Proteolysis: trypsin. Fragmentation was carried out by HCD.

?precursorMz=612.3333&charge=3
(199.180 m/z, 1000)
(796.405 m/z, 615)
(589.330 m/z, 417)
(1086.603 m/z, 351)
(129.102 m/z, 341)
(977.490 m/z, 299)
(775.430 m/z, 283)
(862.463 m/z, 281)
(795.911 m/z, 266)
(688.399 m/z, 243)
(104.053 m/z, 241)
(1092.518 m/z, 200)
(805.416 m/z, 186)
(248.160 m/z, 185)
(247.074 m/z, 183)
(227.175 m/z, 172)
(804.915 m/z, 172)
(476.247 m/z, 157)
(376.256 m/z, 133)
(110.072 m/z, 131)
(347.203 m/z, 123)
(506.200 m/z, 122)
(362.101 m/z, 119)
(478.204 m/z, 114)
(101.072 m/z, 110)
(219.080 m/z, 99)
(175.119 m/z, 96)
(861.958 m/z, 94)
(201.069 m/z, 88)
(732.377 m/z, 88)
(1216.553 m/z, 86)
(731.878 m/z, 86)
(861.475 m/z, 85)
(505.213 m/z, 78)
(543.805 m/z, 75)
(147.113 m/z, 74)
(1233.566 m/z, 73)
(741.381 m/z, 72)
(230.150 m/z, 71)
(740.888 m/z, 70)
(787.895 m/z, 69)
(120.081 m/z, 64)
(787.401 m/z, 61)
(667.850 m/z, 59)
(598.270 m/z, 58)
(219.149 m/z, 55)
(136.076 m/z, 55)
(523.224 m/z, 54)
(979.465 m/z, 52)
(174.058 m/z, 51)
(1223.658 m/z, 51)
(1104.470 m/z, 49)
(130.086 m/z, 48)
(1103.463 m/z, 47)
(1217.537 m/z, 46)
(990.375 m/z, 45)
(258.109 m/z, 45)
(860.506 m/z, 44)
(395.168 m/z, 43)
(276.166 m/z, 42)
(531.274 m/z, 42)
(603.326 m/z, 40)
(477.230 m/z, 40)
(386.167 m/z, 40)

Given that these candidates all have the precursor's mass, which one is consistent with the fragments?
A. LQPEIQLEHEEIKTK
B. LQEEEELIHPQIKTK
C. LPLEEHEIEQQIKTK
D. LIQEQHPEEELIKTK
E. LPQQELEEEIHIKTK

LIQEQHPEEELIKTK (D). Series b and y, matched ions: 3 for A, 3 for B, 3 for C, 11 for D and 3 for E.

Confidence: 0.99
Peak annotations:
Imm-Q: 101.07
Imm-H: 110.07
y1-H2O: 129.10
y1-NH3: 130.09
y1: 147.11
a2: 199.18
b2: 227.18
y2-H2O: 230.15
y2: 248.16
int. QE: 258.11
y3: 376.26
int. QEQ: 386.17
int. EQH: 395.17
int. QEQH: 523.22
y9^2: 543.81
int. PEEEL: 598.27
y10-H2O^2: 603.33
y11-NH3^2: 667.85
y12-H2O^2: 731.88
y12-H2O^2+i: 732.38
y12^2: 740.89
y13-H2O^2: 795.91
y13-NH3^2: 796.41
y13^2: 804.92
y13^2+i: 805.42
y7: 860.51
y9: 1086.60
b10-NH3: 1216.55
y10: 1223.66
b10: 1233.57